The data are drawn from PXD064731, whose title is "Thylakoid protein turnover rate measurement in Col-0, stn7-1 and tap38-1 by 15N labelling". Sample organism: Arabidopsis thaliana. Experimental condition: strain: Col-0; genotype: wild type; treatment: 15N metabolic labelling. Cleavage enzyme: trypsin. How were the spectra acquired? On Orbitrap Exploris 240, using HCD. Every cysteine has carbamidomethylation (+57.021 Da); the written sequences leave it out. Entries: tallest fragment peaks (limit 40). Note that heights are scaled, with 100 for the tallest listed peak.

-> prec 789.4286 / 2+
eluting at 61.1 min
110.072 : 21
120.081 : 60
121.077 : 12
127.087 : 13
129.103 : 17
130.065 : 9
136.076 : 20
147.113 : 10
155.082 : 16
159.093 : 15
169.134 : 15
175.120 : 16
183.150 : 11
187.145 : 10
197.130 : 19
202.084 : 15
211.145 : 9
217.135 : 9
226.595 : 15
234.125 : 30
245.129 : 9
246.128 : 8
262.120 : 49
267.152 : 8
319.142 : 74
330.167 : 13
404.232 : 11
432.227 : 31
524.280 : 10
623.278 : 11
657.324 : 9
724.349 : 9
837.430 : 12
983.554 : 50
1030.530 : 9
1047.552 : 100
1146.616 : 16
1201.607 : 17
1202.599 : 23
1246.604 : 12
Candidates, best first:
#1 NFGLVPLLTM[Oxidation]NNTK (prob. 0.90)
Mods: oxidation on M10 | Bonds covered: 6 of 13 | Protein match: NAD(P)H-quinone oxidoreductase subunit 5, chloroplastic (ndhF, P56752) | Residues: 490-503 | Taxon: Arabidopsis thaliana | Precursor neutral mass: 1576.843 Da | Order not shown by the fragments: N1-F2, P6-T9, M10-T13
Fragment ions: immonium F (120.081), y1-18 (129.103), y1 (147.113), int VP-28 (169.134), int PL-28 (183.150), int VP (197.130), int PL (211.145), a2 (234.125), b2 (262.120), b3 (319.142), a4 (404.232), b4 (432.227), y9^2 (524.280), y5 (623.278), y9-64 (983.554), y9-17 (1030.530), y9 (1047.552), y10 (1146.616)